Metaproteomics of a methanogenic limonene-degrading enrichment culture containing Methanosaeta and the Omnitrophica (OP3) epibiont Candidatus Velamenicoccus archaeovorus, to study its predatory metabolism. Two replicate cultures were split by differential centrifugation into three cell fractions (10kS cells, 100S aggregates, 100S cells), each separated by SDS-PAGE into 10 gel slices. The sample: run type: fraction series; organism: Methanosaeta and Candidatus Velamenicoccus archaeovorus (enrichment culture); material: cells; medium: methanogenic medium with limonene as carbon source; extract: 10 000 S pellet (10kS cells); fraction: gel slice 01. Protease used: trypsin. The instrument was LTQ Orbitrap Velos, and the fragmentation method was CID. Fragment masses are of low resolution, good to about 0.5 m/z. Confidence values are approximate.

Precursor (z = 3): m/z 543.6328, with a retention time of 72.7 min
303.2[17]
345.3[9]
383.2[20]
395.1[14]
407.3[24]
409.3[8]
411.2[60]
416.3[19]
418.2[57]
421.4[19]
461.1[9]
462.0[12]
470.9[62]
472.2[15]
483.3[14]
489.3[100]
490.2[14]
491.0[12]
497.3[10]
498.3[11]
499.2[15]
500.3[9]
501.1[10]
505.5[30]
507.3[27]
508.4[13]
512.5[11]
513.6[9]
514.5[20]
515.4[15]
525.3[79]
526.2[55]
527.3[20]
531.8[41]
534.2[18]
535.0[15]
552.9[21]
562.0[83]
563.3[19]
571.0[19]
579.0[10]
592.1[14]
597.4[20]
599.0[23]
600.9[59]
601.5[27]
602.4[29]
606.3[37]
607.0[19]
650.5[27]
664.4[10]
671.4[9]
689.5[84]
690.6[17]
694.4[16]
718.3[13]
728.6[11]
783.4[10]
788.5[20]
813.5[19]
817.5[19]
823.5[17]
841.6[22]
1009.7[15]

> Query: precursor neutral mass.
By the relation M = (m/z − 1.00728) × 3, M is 1627.877 Da.

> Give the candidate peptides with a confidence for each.
EEAVSVLLVSIADQR
How sure: 0.99

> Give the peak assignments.
y2	303.2
y6²⁺	345.3
y7²⁺	395.1
y3	418.2
b8²⁺	421.4
b9-H2O²⁺	462.0
b9²⁺	470.9
y4-NH3	472.2
y4	489.3
y4 iso1	490.2
b5-H2O	498.3
b10-H2O²⁺	505.5
b10²⁺	514.5
b11-H2O²⁺	562.0
b11²⁺	571.0
y11²⁺	600.9
y5	602.4
b12²⁺	606.3
y12²⁺	650.5
y6-H2O	671.4
y6	689.5
y6 iso1	690.6
y7	788.5
b8-H2O	823.5
b8	841.6

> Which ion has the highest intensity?
The identity of the m/z 489.3 peak is y4: the last 4 residues (ADQR), charge 1+.

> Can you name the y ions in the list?
y2, y3, y4, y5, y6, y7, y11 and y12.

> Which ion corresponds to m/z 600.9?
It is y11²⁺ at m/z 600.9: the last 11 residues (SVLLVSIADQR), charge 2+.

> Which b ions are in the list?
b8, b9, b10, b11 and b12.